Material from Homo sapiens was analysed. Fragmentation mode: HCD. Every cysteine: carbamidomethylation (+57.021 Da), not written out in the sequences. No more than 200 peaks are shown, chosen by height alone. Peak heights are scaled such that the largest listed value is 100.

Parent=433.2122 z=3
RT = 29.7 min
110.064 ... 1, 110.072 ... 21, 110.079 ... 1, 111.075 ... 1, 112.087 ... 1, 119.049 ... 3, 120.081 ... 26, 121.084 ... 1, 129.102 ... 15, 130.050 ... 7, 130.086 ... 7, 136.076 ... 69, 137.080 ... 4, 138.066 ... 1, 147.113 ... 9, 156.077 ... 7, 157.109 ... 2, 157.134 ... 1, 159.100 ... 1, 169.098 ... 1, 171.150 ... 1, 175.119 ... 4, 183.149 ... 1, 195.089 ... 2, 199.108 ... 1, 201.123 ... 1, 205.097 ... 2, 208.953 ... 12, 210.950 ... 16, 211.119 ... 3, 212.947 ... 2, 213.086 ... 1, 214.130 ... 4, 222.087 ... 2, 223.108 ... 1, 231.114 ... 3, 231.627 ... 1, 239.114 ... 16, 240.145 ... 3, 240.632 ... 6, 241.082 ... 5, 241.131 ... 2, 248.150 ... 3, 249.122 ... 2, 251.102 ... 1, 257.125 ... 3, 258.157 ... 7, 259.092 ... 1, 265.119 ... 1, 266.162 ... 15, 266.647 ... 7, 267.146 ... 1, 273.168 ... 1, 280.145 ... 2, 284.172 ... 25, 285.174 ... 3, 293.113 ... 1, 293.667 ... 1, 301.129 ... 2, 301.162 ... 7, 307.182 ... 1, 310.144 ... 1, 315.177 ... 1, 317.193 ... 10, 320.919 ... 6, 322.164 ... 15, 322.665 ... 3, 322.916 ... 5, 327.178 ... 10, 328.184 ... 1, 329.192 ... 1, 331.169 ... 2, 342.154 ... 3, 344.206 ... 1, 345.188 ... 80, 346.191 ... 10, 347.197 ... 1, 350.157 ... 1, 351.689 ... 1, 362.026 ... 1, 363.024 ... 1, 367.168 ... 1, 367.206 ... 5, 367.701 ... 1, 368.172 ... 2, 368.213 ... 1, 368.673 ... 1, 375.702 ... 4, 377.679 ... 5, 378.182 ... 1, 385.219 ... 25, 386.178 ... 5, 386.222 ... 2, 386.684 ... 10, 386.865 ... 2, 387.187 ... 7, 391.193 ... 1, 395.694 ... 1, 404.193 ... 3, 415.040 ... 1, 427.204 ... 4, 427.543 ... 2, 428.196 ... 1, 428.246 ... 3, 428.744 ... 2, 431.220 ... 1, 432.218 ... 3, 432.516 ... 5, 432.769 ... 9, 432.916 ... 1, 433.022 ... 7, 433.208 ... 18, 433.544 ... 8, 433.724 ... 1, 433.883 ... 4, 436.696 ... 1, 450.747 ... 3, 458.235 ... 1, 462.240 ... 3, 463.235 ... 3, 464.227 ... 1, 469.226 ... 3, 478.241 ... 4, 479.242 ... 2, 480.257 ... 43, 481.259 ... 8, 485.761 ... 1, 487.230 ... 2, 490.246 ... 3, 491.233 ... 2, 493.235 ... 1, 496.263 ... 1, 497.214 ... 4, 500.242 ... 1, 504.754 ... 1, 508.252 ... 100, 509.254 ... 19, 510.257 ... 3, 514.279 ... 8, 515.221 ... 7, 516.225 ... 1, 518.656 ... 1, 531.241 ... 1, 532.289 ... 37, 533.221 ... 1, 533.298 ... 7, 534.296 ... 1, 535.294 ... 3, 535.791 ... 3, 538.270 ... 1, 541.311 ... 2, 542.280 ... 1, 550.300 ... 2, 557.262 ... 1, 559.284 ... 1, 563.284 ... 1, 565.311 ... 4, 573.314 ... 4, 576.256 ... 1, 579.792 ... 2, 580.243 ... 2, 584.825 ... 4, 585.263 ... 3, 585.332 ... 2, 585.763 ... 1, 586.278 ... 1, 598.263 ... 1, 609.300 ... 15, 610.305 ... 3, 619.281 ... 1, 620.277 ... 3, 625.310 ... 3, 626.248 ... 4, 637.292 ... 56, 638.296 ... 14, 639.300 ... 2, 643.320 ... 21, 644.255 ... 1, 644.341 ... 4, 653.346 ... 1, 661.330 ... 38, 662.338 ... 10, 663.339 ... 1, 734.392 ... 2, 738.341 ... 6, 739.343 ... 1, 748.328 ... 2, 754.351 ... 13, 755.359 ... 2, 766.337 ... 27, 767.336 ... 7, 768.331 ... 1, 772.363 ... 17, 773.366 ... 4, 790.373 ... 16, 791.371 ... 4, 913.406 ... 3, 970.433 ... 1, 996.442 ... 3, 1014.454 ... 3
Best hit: RTSYEEFTHK
Probability correct: 99%
Alternative assignments: -
Mods: none | Formula: C57H84N16O19 | Monoisotopic mass: 1296.6099 Da | Mass error: +3.8 ppm | Share of listed intensity explained: 76% | Organism: Homo sapiens
Explained peaks: immonium H (110.072), immonium H iso1 (111.075), immonium R-NH3 (112.087), immonium F (120.081), immonium F iso1 (121.084), y1-H2O (129.102), y1-NH3 (130.086), immonium Y (136.076), immonium Y iso1 (137.080), y1 (147.113), internal TH-CO (211.119), internal SY-CO (223.108), internal FT-H2O (231.114), internal TH (239.114), b2-H2O (240.145), internal EE-H2O (241.082), internal FT (249.122), internal SY (251.102), b2 (258.157), internal EE (259.092), internal YE-CO (265.119), y2-H2O (266.162), y4 2+ (266.647), y4 2+ iso1 (267.146), y2 (284.172), y2 iso1 (285.174), internal YE (293.113), b5-H2O 2+ (310.144), a3 (317.193), y5-H2O 2+ (322.164), y5-H2O 2+ iso1 (322.665), b3-H2O (327.178), b3-H2O iso1 (328.184), y5 2+ (331.169), b3 (345.188), b3 iso1 (346.191), b3 iso2 (347.197), y3-H2O (367.206), y3-H2O iso1 (368.213), y3 (385.219), y3 iso1 (386.222), y6-H2O 2+ (386.684), y6-H2O 2+ iso1 (387.187), y6 2+ (395.694), p-H2O 3+ (427.204), p 3+ (433.208), p 3+ iso1 (433.544), a4 (480.257), a4 iso1 (481.259), b4-H2O (490.246), b4 (508.252), b4 iso1 (509.254), b4 iso2 (510.257), y4-H2O (514.279), internal EFTH (515.221), internal EFTH iso1 (516.225), y4 (532.289), b9 2+ (576.256), a5 (609.300), a5 iso1 (610.305), b5-H2O (619.281), b5 (637.292), b5 iso1 (638.296), b5 iso2 (639.300), y5-H2O (643.320), y5 (661.330), y5 iso1 (662.338), y5 iso2 (663.339), a6 (738.341), a6 iso1 (739.343), b6-H2O (748.328), b6 (766.337), b6 iso1 (767.336), y6-H2O (772.363), y6-H2O iso1 (773.366), y6 (790.373), y6 iso1 (791.371), b7 (913.406), b8-H2O (996.442), b8 (1014.454)